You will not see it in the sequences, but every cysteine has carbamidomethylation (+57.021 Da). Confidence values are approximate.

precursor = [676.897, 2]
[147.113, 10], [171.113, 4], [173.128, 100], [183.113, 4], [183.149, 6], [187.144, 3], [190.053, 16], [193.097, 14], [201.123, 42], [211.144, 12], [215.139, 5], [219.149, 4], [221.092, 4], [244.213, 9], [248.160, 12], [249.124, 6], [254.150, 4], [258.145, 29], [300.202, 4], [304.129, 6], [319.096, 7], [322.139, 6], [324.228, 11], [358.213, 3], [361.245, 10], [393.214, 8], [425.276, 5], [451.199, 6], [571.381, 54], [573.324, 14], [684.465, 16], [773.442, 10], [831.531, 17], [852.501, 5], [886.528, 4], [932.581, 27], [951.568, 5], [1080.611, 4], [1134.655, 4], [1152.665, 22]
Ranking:
1. SLGYTFLPIITK (99%)
Modified residues: none
Elemental formula: C66H105N13O17
Theoretical neutral mass: 1351.7751 Da
Share of listed intensity explained: 81%
Cleavages seen: 9 of 11
Protein match: Chorein, putative (EHI_067970, C4LTZ3)
Position in protein: 362-373
Species: Entamoeba histolytica
Measured neutral mass: 1351.779 Da
Order not shown by the fragments: S1-L2, P8-I9
Labelled peaks:
y1 147.113
internal LG 171.113
a2 173.128
b2-H2O 183.113
internal LP-CO 183.149
internal IT-CO 187.144
internal GY-CO 193.097
b2 201.123
internal LP 211.144
internal IT 215.139
internal GY 221.092
y2 248.160
internal TF 249.124
b3 258.145
internal GYT-H2O 304.129
internal GYT 322.139
internal LPI 324.228
internal FLP 358.213
y3 361.245
internal PIIT 425.276
y5 571.381
y6 684.465
y7 831.531
y8 932.581
y10-H2O 1134.655
y10 1152.665

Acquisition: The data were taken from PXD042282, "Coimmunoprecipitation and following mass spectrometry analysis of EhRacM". The sample was prepared from Entamoeba histolytica HM-1:IMSS. Recorded for this sample: strain: HM-1:IMSS; material: trophozoites; genotype: HA-EhRacM overexpression; treatment: DSP crosslinking; medium: BIS medium; extract: anti-HA co-immunoprecipitation eluate. The proteins had been digested by trypsin. Measurements were performed with Orbitrap Fusion Lumos as the instrument.